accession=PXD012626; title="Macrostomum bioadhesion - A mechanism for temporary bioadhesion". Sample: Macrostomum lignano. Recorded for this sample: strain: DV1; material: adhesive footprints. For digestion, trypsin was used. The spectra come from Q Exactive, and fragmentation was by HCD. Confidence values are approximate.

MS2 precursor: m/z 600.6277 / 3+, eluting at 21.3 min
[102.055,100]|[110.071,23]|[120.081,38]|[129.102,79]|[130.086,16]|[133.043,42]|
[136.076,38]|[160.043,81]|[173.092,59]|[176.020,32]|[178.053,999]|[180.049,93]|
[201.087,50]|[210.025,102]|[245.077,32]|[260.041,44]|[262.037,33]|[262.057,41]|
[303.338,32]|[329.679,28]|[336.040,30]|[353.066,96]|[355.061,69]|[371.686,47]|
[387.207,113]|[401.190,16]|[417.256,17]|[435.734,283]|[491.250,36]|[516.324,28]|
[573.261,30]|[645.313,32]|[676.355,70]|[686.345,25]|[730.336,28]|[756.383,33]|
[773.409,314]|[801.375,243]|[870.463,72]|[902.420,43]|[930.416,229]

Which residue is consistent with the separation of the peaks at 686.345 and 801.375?
Subtraction gives 115.030, which matches the residue mass of aspartate (D) (115.027).

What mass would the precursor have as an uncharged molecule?
Neutral mass: 1798.861 Da; formula: (m/z − 1.00728) × 3.

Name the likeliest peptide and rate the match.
{"AEDRTIDEPPC[+57.0215]VRNK": "99%"}

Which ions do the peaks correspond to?
773.41 is y6, 435.73 is y7^2, 801.38 is b7, 930.42 is b8, 387.21 is y6^2, 102.06 is imm E, 129.10 is y1-18, 870.46 is y7, 676.36 is y5, 173.09 is a2, 201.09 is b2, 902.42 is a8, 133.04 is imm C(cam), 491.25 is y8-18^2, 756.38 is y6-17, 245.08 is internal-ED, 573.26 is b5, 516.32 is y4, 686.35 is b6, 417.26 is y3, 401.19 is b7^2, 130.09 is y1-17